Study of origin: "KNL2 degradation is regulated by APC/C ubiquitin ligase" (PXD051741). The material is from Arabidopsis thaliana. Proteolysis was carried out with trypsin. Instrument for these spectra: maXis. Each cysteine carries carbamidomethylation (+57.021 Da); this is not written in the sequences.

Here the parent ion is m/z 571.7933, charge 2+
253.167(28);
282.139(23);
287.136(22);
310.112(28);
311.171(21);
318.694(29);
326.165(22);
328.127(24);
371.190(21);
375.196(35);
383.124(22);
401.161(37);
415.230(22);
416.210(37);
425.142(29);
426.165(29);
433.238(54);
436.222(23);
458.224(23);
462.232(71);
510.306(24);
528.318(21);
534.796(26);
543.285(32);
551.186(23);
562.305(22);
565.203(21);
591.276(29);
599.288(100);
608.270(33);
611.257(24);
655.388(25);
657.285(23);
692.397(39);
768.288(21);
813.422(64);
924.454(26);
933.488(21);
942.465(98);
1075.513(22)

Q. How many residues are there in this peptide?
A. Peptide length = 10 residues.

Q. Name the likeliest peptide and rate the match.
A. {"TVETIHSAER": 0.99}

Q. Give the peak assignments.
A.
y2-17: 287.136
y3: 375.196
y4: 462.232
y5: 599.288
y7: 813.422
y8-18: 924.454
y8: 942.465

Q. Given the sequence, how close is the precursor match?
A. Since the calculated m/z is 571.7937, the error works out to -0.6 ppm.

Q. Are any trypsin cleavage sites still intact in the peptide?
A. No, none.

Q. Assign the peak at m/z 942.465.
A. For m/z 942.465, the assignment is y8: the last 8 residues (ETIHSAER), charge 1+.

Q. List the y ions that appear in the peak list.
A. y3, y4, y5, y7 and y8.